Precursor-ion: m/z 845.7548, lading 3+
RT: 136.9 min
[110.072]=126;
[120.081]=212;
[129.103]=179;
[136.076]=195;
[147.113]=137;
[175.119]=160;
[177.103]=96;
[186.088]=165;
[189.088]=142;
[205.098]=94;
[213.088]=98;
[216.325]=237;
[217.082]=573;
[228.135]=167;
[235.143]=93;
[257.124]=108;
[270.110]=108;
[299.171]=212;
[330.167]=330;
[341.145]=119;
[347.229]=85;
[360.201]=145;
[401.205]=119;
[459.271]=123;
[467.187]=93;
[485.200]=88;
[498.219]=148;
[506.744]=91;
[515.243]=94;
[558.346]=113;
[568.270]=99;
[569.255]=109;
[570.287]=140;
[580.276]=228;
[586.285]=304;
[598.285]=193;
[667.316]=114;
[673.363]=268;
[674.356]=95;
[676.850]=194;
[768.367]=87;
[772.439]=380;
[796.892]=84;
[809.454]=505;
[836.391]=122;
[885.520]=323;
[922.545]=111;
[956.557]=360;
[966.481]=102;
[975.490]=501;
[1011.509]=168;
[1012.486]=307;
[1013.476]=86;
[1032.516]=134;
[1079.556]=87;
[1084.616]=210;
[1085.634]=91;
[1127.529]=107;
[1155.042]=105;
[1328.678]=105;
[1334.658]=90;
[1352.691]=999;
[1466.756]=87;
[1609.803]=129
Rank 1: SEIANAPDGAGSLPCTELPHDLSLK, probability 90%
PTMs: none
Molecular formula: C108H175N29O39S
Monoisotopic mass: 2534.2323 Da
Error: +4.1 ppm
Share of listed intensity explained: 49%
Bond coverage: 10 of 24
Protein's organism: Homo sapiens
Precursor neutral mass: 2534.243 Da
Residues whose order the peaks leave open: S1-E2, P7-L13, P14-E17, P19-L22, S23-L24
Labelled peaks:
147.113  y1+
347.229  y3+
809.454  y7+
922.545  y8+
1352.691  y12+
676.850  y12++
975.490  y19++
217.082  b2+
330.167  b3+
401.205  b4+
515.243  b5+
586.285  b6+
129.103  y1-H2O+
966.481  y19-H2O++
498.219  b5-NH3+
568.270  b6-H2O+
569.255  b6-NH3+
189.088  a2+
186.088  AN internal
213.088  PD internal
257.124  ANA internal
270.110  PDG internal
299.171  IAN internal
341.145  APDG internal
485.200  PDGAGS internal
110.072  imm H

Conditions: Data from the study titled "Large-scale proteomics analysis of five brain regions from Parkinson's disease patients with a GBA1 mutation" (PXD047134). Sample source (organism): Homo sapiens. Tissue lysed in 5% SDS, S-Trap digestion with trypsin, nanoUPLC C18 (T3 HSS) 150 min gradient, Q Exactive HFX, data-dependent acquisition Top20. Experimental condition: material: brain tissue; clinical group: idiopathic Parkinson's disease. The digesting enzyme was trypsin. The technique used to fragment the peptides was HCD.